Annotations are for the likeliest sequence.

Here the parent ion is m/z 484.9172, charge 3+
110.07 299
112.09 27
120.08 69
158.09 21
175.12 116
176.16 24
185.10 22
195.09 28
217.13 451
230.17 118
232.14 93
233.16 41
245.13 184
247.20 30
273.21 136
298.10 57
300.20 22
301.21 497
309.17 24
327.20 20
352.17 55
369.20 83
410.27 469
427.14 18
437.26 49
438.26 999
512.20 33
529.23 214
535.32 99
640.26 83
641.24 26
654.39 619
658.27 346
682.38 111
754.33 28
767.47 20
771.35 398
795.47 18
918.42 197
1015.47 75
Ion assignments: 175.12 [y1]; 232.14 [y2]; 369.20 [y3]; 185.10 [y3++]; 529.23 [y4]; 658.27 [y5]; 771.35 [y6]; 918.42 [y7]; 1015.47 [y8]; 301.21 [b1]; 438.26 [b2]; 535.32 [b3]; 682.38 [b4]; 795.47 [b5]; 158.09 [y1-NH3]; 352.17 [y3-NH3]; 512.20 [y4-NH3]; 640.26 [y5-H2O]; 641.24 [y5-NH3]; 754.33 [y6-NH3]; 273.21 [a1]; 410.27 [a2]; 654.39 [a4]; 767.47 [a5]; 195.09 [int(HG)]; 217.13 [int(PF-CO)]; 245.13 [int(PF)]; 298.10 [int(C(+57.02)H)]; 427.14 [int(EC(+57.02)H)]; 110.07 [imm(H)]; 112.09 [imm(R-NH3)]; 120.08 [imm(F)]; 230.17 [whole tag]
Plausible peptides:
- (+229.16)-AHPFIEC(+57.02)HGR (firm, 99%)
Mods: a TMT 6/10/11-plex tag on the N-terminus and carbamidomethylation on C7 | Elemental formula: C61[13C]4H98N19[15N]O16S | Error: +0.2 ppm | Bonds covered: 9 of 9 | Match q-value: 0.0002

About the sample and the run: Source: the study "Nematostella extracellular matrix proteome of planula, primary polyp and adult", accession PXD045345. Organism of origin: Nematostella vectensis. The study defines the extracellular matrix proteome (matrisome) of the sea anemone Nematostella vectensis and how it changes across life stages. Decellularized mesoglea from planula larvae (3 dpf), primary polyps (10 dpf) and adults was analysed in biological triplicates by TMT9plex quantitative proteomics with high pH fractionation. Conditions of this sample: material: decellularized mesoglea (extracellular matrix). For digestion, trypsin was used. Recorded on Q Exactive.